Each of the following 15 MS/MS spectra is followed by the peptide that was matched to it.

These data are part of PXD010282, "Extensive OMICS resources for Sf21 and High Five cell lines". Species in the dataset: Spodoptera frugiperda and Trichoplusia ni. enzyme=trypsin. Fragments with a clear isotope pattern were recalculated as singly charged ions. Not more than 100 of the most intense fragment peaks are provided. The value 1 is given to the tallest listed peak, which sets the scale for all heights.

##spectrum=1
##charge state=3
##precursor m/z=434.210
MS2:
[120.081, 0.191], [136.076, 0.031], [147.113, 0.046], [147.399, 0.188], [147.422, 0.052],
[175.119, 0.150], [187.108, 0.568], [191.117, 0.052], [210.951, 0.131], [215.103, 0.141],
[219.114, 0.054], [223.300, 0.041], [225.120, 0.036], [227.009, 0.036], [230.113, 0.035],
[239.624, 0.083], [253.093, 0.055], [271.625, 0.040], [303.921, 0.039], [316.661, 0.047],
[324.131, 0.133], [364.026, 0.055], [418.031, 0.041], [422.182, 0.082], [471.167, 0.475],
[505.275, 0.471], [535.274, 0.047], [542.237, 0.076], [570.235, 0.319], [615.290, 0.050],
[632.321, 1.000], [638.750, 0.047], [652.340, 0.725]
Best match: DHAM[Oxidation]VVPLC[Carbamidomethyl]SR
Estimated confidence: near certain, 99%
Close rivals: none
Chemical formula: C53H89N17O17S2
Backbone bonds with an ion: 8 of 10
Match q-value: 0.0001
From protein: Valine--tRNA ligase (LOC113491923, A0A7E5V9I1)
Identified fragments: y1 = 175.12, b2 = 253.09, y5^2 = 316.66, b3 = 324.13, y3 = 422.18, b4 = 471.17, y4 = 535.27, a5 = 542.24, b5 = 570.24, y5-NH3 = 615.29, y5 = 632.32

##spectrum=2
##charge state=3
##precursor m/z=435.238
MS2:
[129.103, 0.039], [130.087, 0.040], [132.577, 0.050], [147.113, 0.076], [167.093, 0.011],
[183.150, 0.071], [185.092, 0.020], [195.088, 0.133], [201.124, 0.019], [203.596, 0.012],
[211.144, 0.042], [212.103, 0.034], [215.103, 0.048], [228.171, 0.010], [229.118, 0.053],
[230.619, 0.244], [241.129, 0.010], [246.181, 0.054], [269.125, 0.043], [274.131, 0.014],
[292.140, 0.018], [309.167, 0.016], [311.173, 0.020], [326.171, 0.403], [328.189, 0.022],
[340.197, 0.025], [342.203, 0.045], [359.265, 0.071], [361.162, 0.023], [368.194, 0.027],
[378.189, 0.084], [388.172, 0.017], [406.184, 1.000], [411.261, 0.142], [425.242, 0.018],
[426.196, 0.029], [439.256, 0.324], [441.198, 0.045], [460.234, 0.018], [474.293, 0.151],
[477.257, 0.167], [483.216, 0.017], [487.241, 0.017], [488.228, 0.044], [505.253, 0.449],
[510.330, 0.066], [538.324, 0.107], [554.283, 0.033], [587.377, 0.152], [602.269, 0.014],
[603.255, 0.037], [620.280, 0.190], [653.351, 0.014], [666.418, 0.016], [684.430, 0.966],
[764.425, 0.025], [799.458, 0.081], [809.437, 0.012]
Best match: HGPNVDPLDLVK
Estimated confidence: near certain, 99%
Close rivals: none
Chemical formula: C58H94N16O18
Backbone bonds with an ion: 10 of 11
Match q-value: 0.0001
Identified fragments: y1-H2O = 129.10, y1-NH3 = 130.09, y1 = 147.11, a2 = 167.09, PL-CO internal = 183.15, b2 = 195.09, LD-CO internal = 201.12, b4^2 = 203.60, PL internal = 211.14, PN internal = 212.10, VD internal = 215.10, y2-H2O = 228.17, LD internal = 229.12, y2 = 246.18, GPN internal = 269.13, b3-H2O = 274.13, b3 = 292.14, PNV internal = 311.17, DPL internal = 326.17, DLV internal = 328.19, LDL internal = 342.20, y3 = 359.27, GPNV internal = 368.19, a4 = 378.19, b4-H2O = 388.17, b4 = 406.18, VDPL internal = 425.24, PNVD internal = 426.20, PLDL internal = 439.26, DPLD internal = 441.20, y4 = 474.29, a5 = 477.26, b5-H2O = 487.24, b5-NH3 = 488.23, b5 = 505.25, PLDLV internal = 538.32, y5 = 587.38, b6-H2O = 602.27, b6-NH3 = 603.26, b6 = 620.28, y6-H2O = 666.42, y6 = 684.43, y7 = 799.46

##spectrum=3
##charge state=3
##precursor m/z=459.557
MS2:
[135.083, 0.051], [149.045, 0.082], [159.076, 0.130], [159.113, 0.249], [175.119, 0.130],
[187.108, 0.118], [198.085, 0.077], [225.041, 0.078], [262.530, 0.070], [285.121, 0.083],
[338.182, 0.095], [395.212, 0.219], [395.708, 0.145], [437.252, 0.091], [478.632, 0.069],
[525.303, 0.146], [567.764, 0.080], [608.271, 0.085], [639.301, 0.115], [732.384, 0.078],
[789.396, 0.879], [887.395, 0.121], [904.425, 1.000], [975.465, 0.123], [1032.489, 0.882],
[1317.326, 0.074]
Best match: VSGTGADGGTHVYR
Estimated confidence: near certain, 99%
Close rivals: none
Chemical formula: C57H89N19O21
Backbone bonds with an ion: 10 of 13
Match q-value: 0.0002
From protein: Paxillin isoform X2 (LOC113506681, A0A7E5WWU4)
Identified fragments: GT internal = 159.08, a2 = 159.11, y1 = 175.12, b2 = 187.11, y2 = 338.18, y3 = 437.25, y13^2 = 639.30, y6 = 732.38, y7 = 789.40, y8-NH3 = 887.40, y8 = 904.43, y9 = 975.47, y10 = 1032.49

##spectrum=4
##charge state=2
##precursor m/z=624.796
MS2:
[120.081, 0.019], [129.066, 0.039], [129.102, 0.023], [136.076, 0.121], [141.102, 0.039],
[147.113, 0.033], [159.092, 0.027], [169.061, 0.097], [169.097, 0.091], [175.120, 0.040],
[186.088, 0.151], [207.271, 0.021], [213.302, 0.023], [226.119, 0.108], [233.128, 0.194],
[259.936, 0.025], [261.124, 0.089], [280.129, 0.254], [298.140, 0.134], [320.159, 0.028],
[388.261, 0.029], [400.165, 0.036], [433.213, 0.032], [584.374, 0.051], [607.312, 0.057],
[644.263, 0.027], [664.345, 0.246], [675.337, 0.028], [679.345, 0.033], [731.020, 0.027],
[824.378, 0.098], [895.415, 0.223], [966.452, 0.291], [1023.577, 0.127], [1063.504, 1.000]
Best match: GQPAAC[Carbamidomethyl]PFSWK
Estimated confidence: near certain, 99%
Close rivals: none
Chemical formula: C57H81N15O15S
Backbone bonds with an ion: 6 of 10
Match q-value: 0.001
Identified fragments: immonium F = 120.08, y1-H2O = 129.10, PA-CO internal = 141.10, y1 = 147.11, immonium W = 159.09, b2-NH3 = 169.06, PA internal = 169.10, b2 = 186.09, QP internal = 226.12, PAAC[Carbamidomethyl] internal = 400.17, y5 = 664.35, y6 = 824.38, y7 = 895.42, y8 = 966.45, y9 = 1063.50

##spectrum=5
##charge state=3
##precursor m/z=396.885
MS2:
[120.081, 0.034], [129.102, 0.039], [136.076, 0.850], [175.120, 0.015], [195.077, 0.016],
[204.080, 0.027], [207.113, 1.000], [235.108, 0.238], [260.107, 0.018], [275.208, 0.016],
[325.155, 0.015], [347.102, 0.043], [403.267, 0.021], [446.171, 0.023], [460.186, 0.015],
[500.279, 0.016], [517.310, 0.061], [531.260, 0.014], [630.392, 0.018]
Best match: VC[Carbamidomethyl]ADLINGAKK
Estimated confidence: very likely, 90%
Close rivals: none
Chemical formula: C50H89N15O16S
Backbone bonds with an ion: 6 of 10
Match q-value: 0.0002
Identified fragments: y1-H2O = 129.10, b2 = 260.11, y2 = 275.21, y4 = 403.27, b4 = 446.17, y5-NH3 = 500.28, y5 = 517.31, y6 = 630.39

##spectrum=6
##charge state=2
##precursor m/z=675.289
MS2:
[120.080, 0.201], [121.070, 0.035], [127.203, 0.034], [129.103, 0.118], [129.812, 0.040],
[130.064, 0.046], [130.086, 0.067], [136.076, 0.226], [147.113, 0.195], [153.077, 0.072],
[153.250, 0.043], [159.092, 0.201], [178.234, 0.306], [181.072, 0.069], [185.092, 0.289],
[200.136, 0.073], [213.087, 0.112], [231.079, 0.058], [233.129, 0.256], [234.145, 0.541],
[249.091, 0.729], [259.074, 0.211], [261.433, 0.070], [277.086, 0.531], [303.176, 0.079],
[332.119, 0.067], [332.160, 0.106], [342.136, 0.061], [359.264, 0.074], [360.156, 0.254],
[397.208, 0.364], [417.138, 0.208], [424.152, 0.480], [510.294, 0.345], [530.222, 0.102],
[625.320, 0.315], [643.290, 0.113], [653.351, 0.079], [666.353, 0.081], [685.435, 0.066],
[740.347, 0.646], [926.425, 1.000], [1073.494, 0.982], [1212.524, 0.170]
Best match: M[Oxidation]EFWDDLYSK
Estimated confidence: near certain, 99%
Close rivals: none
Chemical formula: C62H84N12O20S
Backbone bonds with an ion: 8 of 9
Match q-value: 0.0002
From protein: Juvenile hormone esterase-like isoform X1 (LOC113498447, A0A7E5W0T6)
Identified fragments: immonium F = 120.08, y1-H2O = 129.10, y1-NH3 = 130.09, immonium Y = 136.08, y1 = 147.11, immonium W = 159.09, b2-CH4SO = 213.09, y2 = 234.15, a2 = 249.09, b2-H2O = 259.07, b2 = 277.09, b3-CH4SO = 360.16, y3 = 397.21, WDD internal = 417.14, b3 = 424.15, y4 = 510.29, WDDL internal = 530.22, y5 = 625.32, precursor-CH4SO^2 = 643.29, y6 = 740.35, y7 = 926.43, y8 = 1073.49

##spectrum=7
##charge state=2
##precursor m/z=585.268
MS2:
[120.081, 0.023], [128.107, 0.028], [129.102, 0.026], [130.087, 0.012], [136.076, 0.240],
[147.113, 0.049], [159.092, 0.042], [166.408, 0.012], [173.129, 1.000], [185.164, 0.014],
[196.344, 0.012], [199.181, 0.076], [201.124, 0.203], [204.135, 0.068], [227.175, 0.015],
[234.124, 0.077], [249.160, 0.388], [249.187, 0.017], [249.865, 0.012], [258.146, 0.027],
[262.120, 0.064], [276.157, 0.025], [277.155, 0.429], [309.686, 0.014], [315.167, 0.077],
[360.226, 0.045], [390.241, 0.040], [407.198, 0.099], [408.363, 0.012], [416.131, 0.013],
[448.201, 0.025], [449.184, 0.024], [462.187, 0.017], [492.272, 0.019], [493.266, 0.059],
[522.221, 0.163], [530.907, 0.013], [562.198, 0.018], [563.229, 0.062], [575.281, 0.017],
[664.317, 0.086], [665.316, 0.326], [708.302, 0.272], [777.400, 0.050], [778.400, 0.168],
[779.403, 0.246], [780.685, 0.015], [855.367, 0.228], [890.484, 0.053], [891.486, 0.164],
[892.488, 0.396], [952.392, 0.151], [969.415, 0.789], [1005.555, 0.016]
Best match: TVNFWDMEK
Estimated confidence: near certain, 99%
Close rivals: none
Chemical formula: C53H76N12O16S
Backbone bonds with an ion: 7 of 8
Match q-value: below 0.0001
Identified fragments: immonium F = 120.08, y1-H2O = 129.10, y1-NH3 = 130.09, y1 = 147.11, immonium W = 159.09, a2 = 173.13, b2 = 201.12, NF-CO internal = 234.12, y2-H2O = 258.15, NF internal = 262.12, y2 = 276.16, b3 = 315.17, y3 = 407.20, NFW internal = 448.20, FWD internal = 449.18, y4 = 522.22, WDME internal = 562.20, NFWD internal = 563.23, y5 = 708.30, y6 = 855.37, y7-NH3 = 952.39, y7 = 969.42

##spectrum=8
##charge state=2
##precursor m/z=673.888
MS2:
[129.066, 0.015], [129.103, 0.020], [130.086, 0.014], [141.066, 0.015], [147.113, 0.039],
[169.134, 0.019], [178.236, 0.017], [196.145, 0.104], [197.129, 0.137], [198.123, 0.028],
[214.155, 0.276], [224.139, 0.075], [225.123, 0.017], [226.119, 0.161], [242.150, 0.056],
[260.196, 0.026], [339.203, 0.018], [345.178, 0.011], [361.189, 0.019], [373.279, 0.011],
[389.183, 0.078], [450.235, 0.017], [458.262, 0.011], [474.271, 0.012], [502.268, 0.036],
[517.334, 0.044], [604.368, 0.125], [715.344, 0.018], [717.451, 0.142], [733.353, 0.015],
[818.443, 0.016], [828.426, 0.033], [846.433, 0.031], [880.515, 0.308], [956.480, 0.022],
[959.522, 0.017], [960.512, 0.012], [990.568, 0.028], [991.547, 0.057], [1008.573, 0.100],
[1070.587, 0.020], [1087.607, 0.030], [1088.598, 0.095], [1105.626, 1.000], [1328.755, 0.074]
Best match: QLPQYLSGSLLK
Estimated confidence: near certain, 99%
Close rivals: none
Chemical formula: C62H103N15O18
Backbone bonds with an ion: 9 of 11
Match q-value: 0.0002
From protein: Poly(A) polymerase (LOC113505104, A0A7E5WT09)
Identified fragments: y1-H2O = 129.10, y1-NH3 = 130.09, y1 = 147.11, PQ-CO internal = 198.12, a2 = 214.16, b2-H2O = 224.14, b2-NH3 = 225.12, PQ internal = 226.12, b2 = 242.15, y2 = 260.20, b3 = 339.20, LSGS internal = 345.18, y3 = 373.28, PQY internal = 389.18, b4-NH3 = 450.24, LPQY internal = 502.27, y5 = 517.33, y6 = 604.37, y7 = 717.45, y8 = 880.52, b9-H2O = 956.48, y9-H2O = 990.57, y9-NH3 = 991.55, y9 = 1008.57, y10-H2O = 1087.61, y10-NH3 = 1088.60, y10 = 1105.63

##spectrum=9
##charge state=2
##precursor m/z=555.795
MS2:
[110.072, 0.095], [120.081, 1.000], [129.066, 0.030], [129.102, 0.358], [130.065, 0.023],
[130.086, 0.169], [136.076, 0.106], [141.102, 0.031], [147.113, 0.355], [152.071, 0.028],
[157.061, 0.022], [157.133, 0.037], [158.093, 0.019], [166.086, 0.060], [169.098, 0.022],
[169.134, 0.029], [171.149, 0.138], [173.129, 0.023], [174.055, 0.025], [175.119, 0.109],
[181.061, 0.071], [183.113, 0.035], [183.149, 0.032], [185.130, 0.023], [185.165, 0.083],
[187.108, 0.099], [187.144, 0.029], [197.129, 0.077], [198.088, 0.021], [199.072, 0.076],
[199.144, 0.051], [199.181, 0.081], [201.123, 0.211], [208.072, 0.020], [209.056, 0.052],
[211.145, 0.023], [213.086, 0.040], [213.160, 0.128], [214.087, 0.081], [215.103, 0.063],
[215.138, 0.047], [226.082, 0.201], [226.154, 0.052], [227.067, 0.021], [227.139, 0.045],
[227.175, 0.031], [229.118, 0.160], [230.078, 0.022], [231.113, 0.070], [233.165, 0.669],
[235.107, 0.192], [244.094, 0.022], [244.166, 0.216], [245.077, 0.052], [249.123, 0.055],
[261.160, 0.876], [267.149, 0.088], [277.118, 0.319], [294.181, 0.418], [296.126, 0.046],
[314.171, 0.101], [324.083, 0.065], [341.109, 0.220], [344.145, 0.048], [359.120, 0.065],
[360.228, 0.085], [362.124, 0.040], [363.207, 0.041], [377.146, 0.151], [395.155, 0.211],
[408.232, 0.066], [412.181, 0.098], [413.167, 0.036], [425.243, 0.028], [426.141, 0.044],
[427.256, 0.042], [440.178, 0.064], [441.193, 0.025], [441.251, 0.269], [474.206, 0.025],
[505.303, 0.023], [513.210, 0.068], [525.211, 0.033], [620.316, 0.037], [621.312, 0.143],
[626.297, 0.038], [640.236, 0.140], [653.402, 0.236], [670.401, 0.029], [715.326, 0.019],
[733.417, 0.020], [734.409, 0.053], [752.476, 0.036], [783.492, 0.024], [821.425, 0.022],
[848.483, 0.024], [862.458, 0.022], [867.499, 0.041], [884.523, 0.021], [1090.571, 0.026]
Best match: ENDVVLFFK
Estimated confidence: near certain, 99%
Close rivals: none
Chemical formula: C53H79N11O15
Backbone bonds with an ion: 6 of 8
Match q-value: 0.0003
Identified fragments: immonium F = 120.08, y1-H2O = 129.10, y1-NH3 = 130.09, y1 = 147.11, b2-H2O = 226.08, b2-NH3 = 227.07, b2 = 244.09, y2 = 294.18, DVV internal = 314.17, b3-H2O = 341.11, b3 = 359.12, VLF internal = 360.23, y7-H2O^2 = 425.24, DVVL internal = 427.26, b4-H2O = 440.18, y3 = 441.25, y5 = 653.40, y6 = 752.48, y7 = 867.50

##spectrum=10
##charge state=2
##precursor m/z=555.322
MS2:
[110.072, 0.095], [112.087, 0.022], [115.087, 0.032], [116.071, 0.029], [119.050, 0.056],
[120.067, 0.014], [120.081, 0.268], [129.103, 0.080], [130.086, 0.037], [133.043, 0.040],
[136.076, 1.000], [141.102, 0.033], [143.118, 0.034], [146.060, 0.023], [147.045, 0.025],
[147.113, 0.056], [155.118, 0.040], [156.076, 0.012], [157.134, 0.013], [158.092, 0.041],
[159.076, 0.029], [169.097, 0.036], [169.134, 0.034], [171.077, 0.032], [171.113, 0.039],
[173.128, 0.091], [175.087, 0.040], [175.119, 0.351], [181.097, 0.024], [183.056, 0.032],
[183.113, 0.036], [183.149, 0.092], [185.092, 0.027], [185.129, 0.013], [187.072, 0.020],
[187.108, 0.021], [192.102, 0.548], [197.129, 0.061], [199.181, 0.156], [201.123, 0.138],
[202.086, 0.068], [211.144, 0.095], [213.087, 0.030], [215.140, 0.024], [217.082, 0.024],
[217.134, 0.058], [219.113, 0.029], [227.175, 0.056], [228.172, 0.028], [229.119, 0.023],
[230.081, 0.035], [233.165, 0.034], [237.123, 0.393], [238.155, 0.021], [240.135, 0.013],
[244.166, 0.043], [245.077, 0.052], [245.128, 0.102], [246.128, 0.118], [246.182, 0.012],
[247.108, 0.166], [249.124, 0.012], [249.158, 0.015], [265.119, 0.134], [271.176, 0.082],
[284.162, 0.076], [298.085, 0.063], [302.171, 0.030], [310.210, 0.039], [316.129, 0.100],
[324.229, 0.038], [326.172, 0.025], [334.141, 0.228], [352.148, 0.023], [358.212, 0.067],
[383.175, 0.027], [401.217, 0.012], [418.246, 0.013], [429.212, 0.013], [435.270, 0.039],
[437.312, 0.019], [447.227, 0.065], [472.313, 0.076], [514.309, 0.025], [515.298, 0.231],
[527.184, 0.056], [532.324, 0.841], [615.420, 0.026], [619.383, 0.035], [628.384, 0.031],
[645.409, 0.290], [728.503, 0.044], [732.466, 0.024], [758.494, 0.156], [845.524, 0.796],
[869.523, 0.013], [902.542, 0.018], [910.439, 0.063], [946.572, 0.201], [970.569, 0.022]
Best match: YTSLLPFLR
Estimated confidence: near certain, 99%
Close rivals: none
Chemical formula: C54H84N12O13
Backbone bonds with an ion: 7 of 8
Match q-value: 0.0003
Identified fragments: immonium R-NH3 = 112.09, immonium F = 120.08, immonium Y = 136.08, y1-NH3 = 158.09, SL-CO internal = 173.13, y1 = 175.12, SL-H2O internal = 183.11, LP-CO internal = 183.15, LL-CO internal = 199.18, SL internal = 201.12, LP internal = 211.14, PF-CO internal = 217.13, LL internal = 227.18, a2 = 237.12, PF internal = 245.13, b2-H2O = 247.11, b2 = 265.12, y2-NH3 = 271.18, TSL-H2O internal = 284.16, TSL internal = 302.17, LLP internal = 324.23, b3-H2O = 334.14, b3 = 352.15, LPF internal = 358.21, y3-NH3 = 418.25, y3 = 435.27, b4-H2O = 447.23, y4-NH3 = 515.30, y4 = 532.32, y5-NH3 = 628.38, y5 = 645.41, y6 = 758.49, y7 = 845.52, y8 = 946.57

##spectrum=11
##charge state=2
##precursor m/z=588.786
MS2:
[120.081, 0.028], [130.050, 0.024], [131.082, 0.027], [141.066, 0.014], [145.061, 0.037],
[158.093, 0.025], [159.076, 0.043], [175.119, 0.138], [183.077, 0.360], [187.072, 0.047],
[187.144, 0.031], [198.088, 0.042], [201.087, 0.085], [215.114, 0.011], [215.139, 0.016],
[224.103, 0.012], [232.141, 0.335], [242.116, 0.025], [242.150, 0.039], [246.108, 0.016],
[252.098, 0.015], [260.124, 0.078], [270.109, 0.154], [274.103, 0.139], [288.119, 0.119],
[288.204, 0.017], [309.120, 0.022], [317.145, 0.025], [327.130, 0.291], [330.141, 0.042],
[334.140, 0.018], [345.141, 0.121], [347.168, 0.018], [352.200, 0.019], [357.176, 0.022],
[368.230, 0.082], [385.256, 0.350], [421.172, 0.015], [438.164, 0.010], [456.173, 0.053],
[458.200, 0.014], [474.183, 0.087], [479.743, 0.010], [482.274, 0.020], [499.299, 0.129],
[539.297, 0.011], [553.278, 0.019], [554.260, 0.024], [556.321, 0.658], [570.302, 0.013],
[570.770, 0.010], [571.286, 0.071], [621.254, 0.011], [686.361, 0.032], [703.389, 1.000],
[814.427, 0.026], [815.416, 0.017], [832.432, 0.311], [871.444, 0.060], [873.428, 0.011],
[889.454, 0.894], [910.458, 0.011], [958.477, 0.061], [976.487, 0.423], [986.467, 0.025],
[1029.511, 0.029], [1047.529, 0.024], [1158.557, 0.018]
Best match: [Acetyl]-SASGEFGNPLR
Estimated confidence: near certain, 99%
Close rivals: none
Chemical formula: C50H77N15O18
Backbone bonds with an ion: 10 of 10
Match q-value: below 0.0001
Identified fragments: immonium F = 120.08, b1 = 130.05, AS-CO internal = 131.08, AS-H2O internal = 141.07, SG internal = 145.06, y1-NH3 = 158.09, AS internal = 159.08, y1 = 175.12, b2-H2O = 183.08, GE internal = 187.07, b2 = 201.09, a3 = 260.12, b3-H2O = 270.11, SGE internal = 274.10, b3 = 288.12, y2 = 288.20, a4 = 317.15, b4-H2O = 327.13, GEF internal = 334.14, b4 = 345.14, y6^2 = 352.20, y3-NH3 = 368.23, y3 = 385.26, SGEF internal = 421.17, b5-H2O = 456.17, b5 = 474.18, y9-H2O^2 = 479.74, y4-NH3 = 482.27, y4 = 499.30, y5-NH3 = 539.30, y5 = 556.32, b6 = 621.25, y6-NH3 = 686.36, y6 = 703.39, y7-H2O = 814.43, y7 = 832.43, y8-H2O = 871.44, y8 = 889.45, y9-H2O = 958.48, y9 = 976.49, y10-H2O = 1029.51, y10 = 1047.53

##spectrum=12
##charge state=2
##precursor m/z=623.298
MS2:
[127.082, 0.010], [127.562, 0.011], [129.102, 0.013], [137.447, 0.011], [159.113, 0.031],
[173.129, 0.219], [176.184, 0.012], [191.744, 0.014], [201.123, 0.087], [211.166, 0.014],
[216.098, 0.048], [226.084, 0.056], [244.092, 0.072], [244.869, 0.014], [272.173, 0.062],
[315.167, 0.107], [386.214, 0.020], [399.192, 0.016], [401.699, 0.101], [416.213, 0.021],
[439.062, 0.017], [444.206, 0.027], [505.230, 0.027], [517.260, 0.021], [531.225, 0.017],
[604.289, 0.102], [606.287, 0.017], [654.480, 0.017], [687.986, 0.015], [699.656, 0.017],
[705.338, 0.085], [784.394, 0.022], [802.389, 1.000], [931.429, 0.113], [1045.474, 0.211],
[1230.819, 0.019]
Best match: SLNEPTSMNPR
Estimated confidence: near certain, 99%
Close rivals: none
Chemical formula: C50H84N16O19S
Backbone bonds with an ion: 8 of 10
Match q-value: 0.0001
From protein: Mediator of DNA damage checkpoint protein 1 (LOC113503656, A0A7E5WL66)
Identified fragments: a2 = 173.13, b2 = 201.12, NE-CO internal = 216.10, NE-H2O internal = 226.08, NE internal = 244.09, y2 = 272.17, b3 = 315.17, y3 = 386.21, y7^2 = 401.70, a4 = 416.21, b4 = 444.21, y4 = 517.26, PTSMN internal = 531.23, y5 = 604.29, y6 = 705.34, y7 = 802.39, y8 = 931.43, y9 = 1045.47

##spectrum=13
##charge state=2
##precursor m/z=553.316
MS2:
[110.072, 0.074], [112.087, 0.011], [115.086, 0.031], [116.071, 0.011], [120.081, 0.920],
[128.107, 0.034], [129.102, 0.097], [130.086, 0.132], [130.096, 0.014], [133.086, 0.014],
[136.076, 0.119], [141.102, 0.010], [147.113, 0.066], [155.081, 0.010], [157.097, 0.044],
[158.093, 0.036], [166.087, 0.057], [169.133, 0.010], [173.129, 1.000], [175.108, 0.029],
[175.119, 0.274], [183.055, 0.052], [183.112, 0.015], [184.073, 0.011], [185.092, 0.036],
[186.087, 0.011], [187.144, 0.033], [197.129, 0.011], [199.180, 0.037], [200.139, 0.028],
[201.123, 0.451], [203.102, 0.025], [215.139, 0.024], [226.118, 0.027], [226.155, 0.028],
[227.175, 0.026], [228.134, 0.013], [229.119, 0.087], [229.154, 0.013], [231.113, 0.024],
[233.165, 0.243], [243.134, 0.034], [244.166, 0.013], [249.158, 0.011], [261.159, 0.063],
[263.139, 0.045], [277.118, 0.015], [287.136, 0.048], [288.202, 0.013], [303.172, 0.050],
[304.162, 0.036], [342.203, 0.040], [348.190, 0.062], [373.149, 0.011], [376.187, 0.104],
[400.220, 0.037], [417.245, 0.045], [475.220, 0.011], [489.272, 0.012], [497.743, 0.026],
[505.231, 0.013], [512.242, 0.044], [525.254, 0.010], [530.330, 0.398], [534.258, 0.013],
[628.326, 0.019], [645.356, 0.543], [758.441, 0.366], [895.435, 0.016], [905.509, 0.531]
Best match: SLFIDLLER
Estimated confidence: near certain, 99%
Close rivals: none
Chemical formula: C51H84N12O15
Backbone bonds with an ion: 7 of 8
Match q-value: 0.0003
Identified fragments: immonium R-NH3 = 112.09, immonium F = 120.08, y1-NH3 = 158.09, a2 = 173.13, y1 = 175.12, b2-H2O = 183.11, LL-CO internal = 199.18, b2 = 201.12, LE-CO internal = 215.14, LL internal = 227.18, ID internal = 229.12, LF-CO internal = 233.17, LE internal = 243.13, LF internal = 261.16, y2-NH3 = 287.14, y2 = 304.16, IDL internal = 342.20, b3 = 348.19, FID internal = 376.19, y3-NH3 = 400.22, y3 = 417.25, LFID internal = 489.27, y4 = 530.33, y5-NH3 = 628.33, y5 = 645.36, y6 = 758.44, y7 = 905.51

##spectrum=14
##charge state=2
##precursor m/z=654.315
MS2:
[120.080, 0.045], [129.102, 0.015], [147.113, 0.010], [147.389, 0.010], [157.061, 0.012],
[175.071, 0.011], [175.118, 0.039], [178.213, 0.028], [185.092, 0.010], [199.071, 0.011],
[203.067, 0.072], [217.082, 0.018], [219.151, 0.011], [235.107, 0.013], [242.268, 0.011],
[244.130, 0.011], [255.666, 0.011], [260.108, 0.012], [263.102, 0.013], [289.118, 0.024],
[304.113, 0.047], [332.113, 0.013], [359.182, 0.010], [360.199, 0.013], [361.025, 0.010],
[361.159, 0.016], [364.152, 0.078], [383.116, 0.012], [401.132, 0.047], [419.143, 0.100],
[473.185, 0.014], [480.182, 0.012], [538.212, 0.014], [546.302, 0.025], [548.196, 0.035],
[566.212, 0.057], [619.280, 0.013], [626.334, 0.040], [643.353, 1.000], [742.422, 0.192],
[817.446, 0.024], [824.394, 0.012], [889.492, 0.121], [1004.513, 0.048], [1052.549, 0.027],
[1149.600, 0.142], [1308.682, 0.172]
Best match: SDTDFVPSVANR
Estimated confidence: near certain, 99%
Close rivals: none
Chemical formula: C55H86N16O21
Backbone bonds with an ion: 8 of 11
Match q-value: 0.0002
From protein: LOW QUALITY PROTEIN: nuclear pore complex protein Nup205 (LOC113493667, A0A7E5VGK5)
Identified fragments: immonium F = 120.08, a2 = 175.07, y1 = 175.12, PS internal = 185.09, DT-H2O internal = 199.07, b2 = 203.07, DT internal = 217.08, DF-CO internal = 235.11, DF internal = 263.10, b3 = 304.11, y3 = 360.20, TDF internal = 364.15, b4-H2O = 401.13, b4 = 419.14, a5 = 538.21, y5 = 546.30, b5-H2O = 548.20, b5 = 566.21, y6-NH3 = 626.33, y6 = 643.35, y7 = 742.42, y8 = 889.49, y9 = 1004.51

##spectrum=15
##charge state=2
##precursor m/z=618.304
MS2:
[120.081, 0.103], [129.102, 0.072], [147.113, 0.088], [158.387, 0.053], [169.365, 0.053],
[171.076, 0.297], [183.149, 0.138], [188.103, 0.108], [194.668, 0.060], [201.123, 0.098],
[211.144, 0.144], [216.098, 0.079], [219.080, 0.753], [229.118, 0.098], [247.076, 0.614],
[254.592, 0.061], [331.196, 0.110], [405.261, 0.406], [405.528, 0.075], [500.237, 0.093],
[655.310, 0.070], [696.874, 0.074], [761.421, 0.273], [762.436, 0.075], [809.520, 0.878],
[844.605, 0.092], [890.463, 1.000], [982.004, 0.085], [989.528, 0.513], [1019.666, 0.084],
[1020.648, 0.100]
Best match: DMVEADLALMK
Estimated confidence: very likely, 90%
Close rivals: none
Chemical formula: C52H90N12O18S2
Backbone bonds with an ion: 4 of 10
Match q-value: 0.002
From protein: GDP-mannose 4,6-dehydratase (LOC113503730, A0A7E5WLP2)
Identified fragments: y1-H2O = 129.10, y1 = 147.11, VE-CO internal = 201.12, a2 = 219.08, VE internal = 229.12, b2 = 247.08, y7 = 761.42, y8 = 890.46, y9 = 989.53